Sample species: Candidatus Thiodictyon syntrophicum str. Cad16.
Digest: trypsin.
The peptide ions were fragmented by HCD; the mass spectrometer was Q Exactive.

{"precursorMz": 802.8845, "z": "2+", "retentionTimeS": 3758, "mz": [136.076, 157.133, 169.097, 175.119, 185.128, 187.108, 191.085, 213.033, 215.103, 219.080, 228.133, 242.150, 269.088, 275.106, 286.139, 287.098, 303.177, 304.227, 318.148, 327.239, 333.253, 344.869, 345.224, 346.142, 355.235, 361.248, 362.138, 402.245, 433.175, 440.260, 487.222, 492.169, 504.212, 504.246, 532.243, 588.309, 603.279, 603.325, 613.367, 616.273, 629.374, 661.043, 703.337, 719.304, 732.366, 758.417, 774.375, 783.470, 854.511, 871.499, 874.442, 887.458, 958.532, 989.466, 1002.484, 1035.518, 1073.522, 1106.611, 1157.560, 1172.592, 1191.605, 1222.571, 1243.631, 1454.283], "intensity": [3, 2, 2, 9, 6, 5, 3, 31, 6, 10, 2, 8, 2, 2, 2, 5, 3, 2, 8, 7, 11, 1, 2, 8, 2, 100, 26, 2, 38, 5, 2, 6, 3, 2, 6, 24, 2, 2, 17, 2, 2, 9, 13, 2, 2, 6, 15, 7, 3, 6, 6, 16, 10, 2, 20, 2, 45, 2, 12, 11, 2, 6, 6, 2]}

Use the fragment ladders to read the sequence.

The neutral mass is 1603.754 Da for the 2+ precursor at m/z 802.8845.

y ions read from the C-terminal end; the starting point is water plus a proton (19.018):
y1 175.119: +156.101 = R
y2 303.177: +128.058 = Q
y3 402.245: +99.068 = V
y(n) 588.309: +186.064 = a gap consistent with W, or A + D, or E + G
y(n) 703.337: +115.028 = D
y(n) 774.375: +71.038 = A
y(n) 887.458: +113.083 = L/I
y(n) 1002.484: +115.026 = D
y(n) 1073.522: +71.038 = A
y(n) 1172.592: +99.070 = V
y(n) 1243.631: +71.039 = A
Last y -> MH+ (whole peptide): 361.13 = a stretch that the mass alone does not identify

b ions in order from the N-terminus, measured from a proton (1.007):
b2 215.103: +214.096 = a gap consistent with D + V
b3 362.138: +147.035 = M(+15.99)
b4 433.175: +71.037 = A
b5 532.243: +99.068 = V
b6 603.279: +71.036 = A

These singly charged ions give only part of the sequence: [gap 214.096]M(+15.99)AVADLAD[gap 186.064]VQR. L is written for L/I.

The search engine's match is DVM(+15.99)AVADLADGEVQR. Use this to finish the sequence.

- DV: calculated 214.095, observed 214.096
- GE: calculated 186.064, observed 186.064
The whole peptide comes to 1603.751 Da, against 1603.754 measured.

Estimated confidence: high
Fragment ions: {"int(LA-CO)": 157.133, "y_1": 175.119, "int(LA)": 185.128, "a_2": 187.108, "int(M(+15.99)A-CO)": 191.085, "b_2": 215.103, "int(M(+15.99)A)": 219.080, "int(VQ)": 228.133, "int(AVA)": 242.150, "int(VAD)": 286.139, "y_2": 303.177, "int(VM(+15.99)A)": 318.148, "b_3": 362.138, "y_3": 402.245, "b_4": 433.175, "a_5": 504.246, "b_5": 532.243, "y_5": 588.309, "b_6": 603.279, "y_6": 703.337, "y_7": 774.375, "y_8": 887.458, "y_9": 1002.484, "y_10": 1073.522, "y_11": 1172.592, "y_12": 1243.631}